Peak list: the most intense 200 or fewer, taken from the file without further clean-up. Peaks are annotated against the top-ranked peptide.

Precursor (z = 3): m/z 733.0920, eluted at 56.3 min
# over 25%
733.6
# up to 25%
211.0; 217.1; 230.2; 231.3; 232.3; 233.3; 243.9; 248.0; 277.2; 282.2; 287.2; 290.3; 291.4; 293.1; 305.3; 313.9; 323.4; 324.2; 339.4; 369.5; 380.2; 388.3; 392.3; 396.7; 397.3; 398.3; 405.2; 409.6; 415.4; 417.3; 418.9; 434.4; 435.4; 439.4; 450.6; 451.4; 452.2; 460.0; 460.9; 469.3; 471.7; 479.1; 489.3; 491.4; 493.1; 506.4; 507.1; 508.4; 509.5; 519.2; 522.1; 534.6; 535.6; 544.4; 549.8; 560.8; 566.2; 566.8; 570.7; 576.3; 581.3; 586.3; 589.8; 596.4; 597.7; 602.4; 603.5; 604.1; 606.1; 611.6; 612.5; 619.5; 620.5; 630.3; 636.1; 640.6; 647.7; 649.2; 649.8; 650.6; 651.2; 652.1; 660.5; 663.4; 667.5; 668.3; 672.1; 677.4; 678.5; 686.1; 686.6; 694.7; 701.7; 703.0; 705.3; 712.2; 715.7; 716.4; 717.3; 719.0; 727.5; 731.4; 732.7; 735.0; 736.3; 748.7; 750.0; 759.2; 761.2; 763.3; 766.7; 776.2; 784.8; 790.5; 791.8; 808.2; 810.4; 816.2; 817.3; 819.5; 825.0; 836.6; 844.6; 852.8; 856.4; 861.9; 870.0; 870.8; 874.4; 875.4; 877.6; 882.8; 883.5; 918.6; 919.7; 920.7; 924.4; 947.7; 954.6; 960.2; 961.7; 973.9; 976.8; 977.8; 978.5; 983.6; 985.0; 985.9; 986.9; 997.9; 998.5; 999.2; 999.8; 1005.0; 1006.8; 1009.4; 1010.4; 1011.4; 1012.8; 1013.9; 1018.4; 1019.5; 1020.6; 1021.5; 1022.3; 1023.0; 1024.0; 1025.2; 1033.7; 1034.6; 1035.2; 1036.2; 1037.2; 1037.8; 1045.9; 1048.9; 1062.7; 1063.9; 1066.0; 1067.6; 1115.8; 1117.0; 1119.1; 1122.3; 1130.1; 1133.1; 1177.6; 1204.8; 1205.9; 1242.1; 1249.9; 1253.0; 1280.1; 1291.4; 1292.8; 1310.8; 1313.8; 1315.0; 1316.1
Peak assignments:
mz,ion
451.4,y1 +K[TMTpro]
667.5,y3 +TD
976.8,y6 +PLV
882.8,y12^2+
434.4,b1 +[TMTpro]-E
491.4,b2 +G
677.4,b3 +W
790.5,b4 +L
918.6,b5 +Q
611.6,b7^2+ +FR
874.4,b12^2+
435.4,b1 M+1
678.5,b3 M+1
919.7,b5 M+1
977.8,y6 M+1
Hits:
1) [TMTpro]-EGWLQFRPLVTDK[TMTpro]	90%
Chemical formula: C90[13C]14H163N21[15N]4O26
Share of listed intensity explained: 10%
Bond coverage: 8 of 12
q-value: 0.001
Source protein: Rho GTPase-activating protein 21 (Arhgap21, Q6DFV3)
Protein's organism: Mus musculus
Order taken from the database: F6-R7, P8-V10, T11-D12

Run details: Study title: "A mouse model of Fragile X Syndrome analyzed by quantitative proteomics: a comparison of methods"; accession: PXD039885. Organism(s): Mus musculus. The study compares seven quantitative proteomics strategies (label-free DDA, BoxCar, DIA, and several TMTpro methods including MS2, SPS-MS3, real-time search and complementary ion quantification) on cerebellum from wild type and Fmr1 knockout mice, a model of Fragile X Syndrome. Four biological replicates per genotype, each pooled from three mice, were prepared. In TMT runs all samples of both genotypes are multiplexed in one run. Conditions of this sample: material: cerebellum; tmt mix: wild type and Fmr1 knockout. Protease used: trypsin. The instrument in this experiment was Orbitrap Eclipse; ions were fragmented by HCD. Expect fragment mass errors of up to 0.5 m/z.